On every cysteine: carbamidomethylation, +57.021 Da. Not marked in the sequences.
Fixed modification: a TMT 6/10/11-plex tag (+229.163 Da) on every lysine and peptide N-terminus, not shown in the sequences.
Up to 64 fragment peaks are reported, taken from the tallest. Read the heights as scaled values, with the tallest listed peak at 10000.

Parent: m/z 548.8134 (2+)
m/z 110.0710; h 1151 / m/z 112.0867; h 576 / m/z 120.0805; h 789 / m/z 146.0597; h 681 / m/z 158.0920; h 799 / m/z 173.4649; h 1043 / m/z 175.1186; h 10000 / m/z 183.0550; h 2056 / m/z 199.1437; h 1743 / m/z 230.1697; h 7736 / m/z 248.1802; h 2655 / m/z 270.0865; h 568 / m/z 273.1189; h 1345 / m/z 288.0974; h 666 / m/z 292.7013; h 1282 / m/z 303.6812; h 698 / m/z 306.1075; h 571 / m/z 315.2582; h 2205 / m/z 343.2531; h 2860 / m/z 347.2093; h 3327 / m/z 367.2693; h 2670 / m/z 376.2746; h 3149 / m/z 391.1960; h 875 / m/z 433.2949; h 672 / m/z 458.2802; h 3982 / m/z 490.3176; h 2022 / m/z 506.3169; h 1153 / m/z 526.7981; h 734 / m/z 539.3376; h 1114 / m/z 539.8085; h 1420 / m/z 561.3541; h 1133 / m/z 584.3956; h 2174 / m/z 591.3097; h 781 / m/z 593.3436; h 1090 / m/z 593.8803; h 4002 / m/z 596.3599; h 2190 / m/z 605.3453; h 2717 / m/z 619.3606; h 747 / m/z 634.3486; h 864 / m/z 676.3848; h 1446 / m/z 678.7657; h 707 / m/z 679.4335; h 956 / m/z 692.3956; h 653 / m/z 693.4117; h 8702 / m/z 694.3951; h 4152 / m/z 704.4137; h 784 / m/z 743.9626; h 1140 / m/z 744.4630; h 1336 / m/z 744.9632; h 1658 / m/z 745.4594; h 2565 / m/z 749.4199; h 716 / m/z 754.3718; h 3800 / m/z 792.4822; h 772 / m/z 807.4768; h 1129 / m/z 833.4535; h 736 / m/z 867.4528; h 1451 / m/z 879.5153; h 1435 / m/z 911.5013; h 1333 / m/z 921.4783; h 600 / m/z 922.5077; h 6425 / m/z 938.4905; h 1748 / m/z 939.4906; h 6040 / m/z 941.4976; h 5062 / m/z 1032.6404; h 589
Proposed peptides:
* IYSTIDR: secure, 99%
Modifications: only the fixed ones | Elemental formula: C46[13C]4H82N11[15N]O15 | Precursor mass error: -0.4 ppm | Measured neutral mass: 1095.612 Da | Order taken from the database: none
Identified fragments: imm R-17 at 112.0867 | y1-17 at 158.0920 | y1 at 175.1186 | cleaved tag at 230.1697 | y2-17 at 273.1189 | a1 at 315.2582 | b1 at 343.2531 | b2 at 506.3169 | precursor-18^2+ at 539.8085 | y5 at 591.3097 | b3 at 593.3436 | b4-18 at 676.3848 | b4 at 694.3951 | y6 at 754.3718 | b5 at 807.4768 | b6 at 922.5077

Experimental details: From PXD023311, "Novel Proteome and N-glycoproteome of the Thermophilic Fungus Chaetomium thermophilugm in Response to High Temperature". The sample material stems from Thermochaetoides thermophila. Recorded for this sample: strain: CGMCC 3.17990; material: mycelium; medium: CCM medium; time: 3 days growth; temperature: 30, 50 and 55 °C mixed in one TMT set; fraction: 6. Enzymatic digestion was performed using trypsin. Instrument: Q Exactive Plus (fragmentation by HCD).